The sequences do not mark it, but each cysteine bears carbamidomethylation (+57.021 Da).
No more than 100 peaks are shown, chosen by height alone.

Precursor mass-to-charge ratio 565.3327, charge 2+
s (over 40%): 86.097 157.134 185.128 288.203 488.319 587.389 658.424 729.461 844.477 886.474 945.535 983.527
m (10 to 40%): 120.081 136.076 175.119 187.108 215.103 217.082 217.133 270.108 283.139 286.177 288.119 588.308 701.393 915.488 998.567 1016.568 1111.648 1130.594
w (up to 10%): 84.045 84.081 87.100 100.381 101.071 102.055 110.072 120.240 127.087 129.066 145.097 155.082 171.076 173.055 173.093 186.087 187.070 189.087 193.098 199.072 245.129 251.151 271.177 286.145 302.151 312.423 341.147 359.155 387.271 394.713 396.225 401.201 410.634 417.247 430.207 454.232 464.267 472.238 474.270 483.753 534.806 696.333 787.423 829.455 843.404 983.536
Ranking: {"LATDAAVTVLR": 0.99}
Modified residues: none | Chemical formula: C49H88N14O16 | Precursor error: +0.5 ppm | Backbone bonds with an ion: 10 of 10 | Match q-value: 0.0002 | Neutral mass: 1128.651 Da | Residues whose order the peaks leave open: none
Fragment assignments:
ion	m/z
Imm-L/I	86.097
Imm-L/I M+1	87.100
AT-CO internal	145.097
AT-H2O internal	155.082
a2	157.134
AT internal	173.093
y1	175.119
b2	185.128
DA internal	187.070
TD-CO internal	189.087
TD-H2O internal	199.072
TD internal	217.082
ATD-H2O internal	270.108
y2-NH3	271.177
b3	286.177
ATD internal	288.119
y2	288.203
ATDA internal	359.155
y3	387.271
b4	401.201
b5-H2O	454.232
y9-H2O 2+	464.267
b5	472.238
y4	488.319
y5	587.389
y6	658.424
y7	729.461
y9	945.535
y10-H2O	998.567
y10	1016.568

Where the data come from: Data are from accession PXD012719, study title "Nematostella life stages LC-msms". Source organism: Nematostella vectensis. The peptides result from digestion with trypsin. Instrument of acquisition: Q Exactive. Where isotope peaks gave a fragment's charge, it was converted to its singly charged m/z.